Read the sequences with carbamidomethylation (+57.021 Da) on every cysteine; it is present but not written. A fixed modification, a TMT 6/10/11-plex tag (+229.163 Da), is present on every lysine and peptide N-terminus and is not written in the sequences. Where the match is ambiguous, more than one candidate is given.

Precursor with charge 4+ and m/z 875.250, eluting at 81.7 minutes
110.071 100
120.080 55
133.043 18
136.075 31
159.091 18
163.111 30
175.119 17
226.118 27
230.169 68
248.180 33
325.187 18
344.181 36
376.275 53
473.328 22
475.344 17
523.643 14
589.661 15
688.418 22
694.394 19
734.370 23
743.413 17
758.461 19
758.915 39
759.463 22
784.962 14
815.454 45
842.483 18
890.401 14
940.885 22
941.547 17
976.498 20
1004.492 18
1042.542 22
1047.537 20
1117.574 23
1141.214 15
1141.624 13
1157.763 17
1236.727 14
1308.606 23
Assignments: 376.275 y1; 688.418 y4; 734.370 b5; 976.498 b7; 1047.537 b8; 133.043 imm C(cam); 230.169 tag ion
Proposed peptide: MSASQLEALCPQVINAALALAAKPQSK 60%
Measured neutral mass: 3496.971 Da
Probable co-eluting peptide: DGLLDVVEALQSPLVDKK, charge 3, m/z 876.19; its peaks: 743.413 b5; 842.483 b6; 941.547 b7; 1141.624 b9; 1157.763 y6

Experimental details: The sample was taken from Mus musculus. Enzyme used for proteolysis: trypsin. Instrument: Orbitrap Exploris 240, HCD.